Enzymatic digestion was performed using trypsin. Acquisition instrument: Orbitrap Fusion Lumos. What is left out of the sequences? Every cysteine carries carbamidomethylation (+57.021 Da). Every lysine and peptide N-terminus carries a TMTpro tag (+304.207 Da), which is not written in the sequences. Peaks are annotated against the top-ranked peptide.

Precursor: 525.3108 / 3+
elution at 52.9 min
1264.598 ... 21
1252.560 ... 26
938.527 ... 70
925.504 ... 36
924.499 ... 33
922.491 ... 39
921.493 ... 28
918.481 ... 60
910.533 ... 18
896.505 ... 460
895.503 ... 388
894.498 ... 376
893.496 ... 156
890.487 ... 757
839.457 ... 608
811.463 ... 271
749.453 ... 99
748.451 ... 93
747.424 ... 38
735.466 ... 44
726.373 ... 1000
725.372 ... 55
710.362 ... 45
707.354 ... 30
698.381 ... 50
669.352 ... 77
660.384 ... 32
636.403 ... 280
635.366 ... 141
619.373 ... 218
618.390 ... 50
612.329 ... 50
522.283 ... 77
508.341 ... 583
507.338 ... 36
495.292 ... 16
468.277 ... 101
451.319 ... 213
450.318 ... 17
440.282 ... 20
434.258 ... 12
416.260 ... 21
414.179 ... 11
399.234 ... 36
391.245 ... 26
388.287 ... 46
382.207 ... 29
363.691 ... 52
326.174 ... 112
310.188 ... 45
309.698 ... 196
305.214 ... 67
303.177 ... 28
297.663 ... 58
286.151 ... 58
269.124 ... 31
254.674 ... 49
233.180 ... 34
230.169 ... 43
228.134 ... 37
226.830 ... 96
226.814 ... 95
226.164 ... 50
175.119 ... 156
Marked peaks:
226.16	y1^2
228.13	int. VQ
254.67	y2^2
305.21	tag ion
310.19	y3-17^2
440.28	a1
451.32	y1
468.28	b1
508.34	y2
612.33	b3
618.39	y3-18
619.37	y3-17
636.40	y3
669.35	b4
698.38	a5
726.37	b5
735.47	y4
811.46	a6
839.46	b6
910.53	a7
938.53	b7
First choice: YGSGGLVQGK - 0.99
Theoretical neutral mass: 1572.9121 Da
Cleavages seen: 8 of 9
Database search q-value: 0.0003
Order taken from the database: G2-S3